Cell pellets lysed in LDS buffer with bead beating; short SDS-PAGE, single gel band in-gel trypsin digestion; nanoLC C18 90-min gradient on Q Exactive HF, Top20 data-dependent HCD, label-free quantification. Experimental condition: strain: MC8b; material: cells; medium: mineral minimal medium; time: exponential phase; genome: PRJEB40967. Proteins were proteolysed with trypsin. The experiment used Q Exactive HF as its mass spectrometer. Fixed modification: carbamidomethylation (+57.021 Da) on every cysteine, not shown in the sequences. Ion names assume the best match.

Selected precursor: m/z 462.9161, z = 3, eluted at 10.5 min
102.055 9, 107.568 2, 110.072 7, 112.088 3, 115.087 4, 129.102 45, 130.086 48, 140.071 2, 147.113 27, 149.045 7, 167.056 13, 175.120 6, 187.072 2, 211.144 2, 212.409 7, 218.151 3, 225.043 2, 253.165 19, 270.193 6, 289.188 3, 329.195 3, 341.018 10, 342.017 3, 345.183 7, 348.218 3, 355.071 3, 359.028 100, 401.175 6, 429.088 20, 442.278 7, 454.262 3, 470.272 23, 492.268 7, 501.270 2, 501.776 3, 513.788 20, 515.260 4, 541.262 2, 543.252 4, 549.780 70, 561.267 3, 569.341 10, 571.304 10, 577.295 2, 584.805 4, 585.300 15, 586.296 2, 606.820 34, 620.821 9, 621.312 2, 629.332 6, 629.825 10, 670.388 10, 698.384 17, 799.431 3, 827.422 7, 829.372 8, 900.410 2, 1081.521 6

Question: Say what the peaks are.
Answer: 147.113: y1+ | 218.151: y2+ | 289.188: y3+ | 345.183: y6++ | 270.193: b2+ | 470.272: b4+ | 569.341: b5+ | 698.384: b6+ | 827.422: b7+ | 492.268: b8++ | 549.780: b9++ | 585.300: b10++ | 620.821: b11++ | 129.102: y1-H2O+ | 130.086: y1-NH3+ | 253.165: b2-NH3+ | 1081.521: b9-NH3+ | 442.278: a4+ | 670.388: a6+ | 799.431: a7+ | 187.072: internal DA | 401.175: internal ERD | 102.055: immonium E | 112.088: immonium R-NH3

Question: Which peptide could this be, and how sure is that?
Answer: LRAEVEERDAAK
ID confidence: 0.99

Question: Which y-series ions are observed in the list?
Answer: y1, y2, y3 and y6.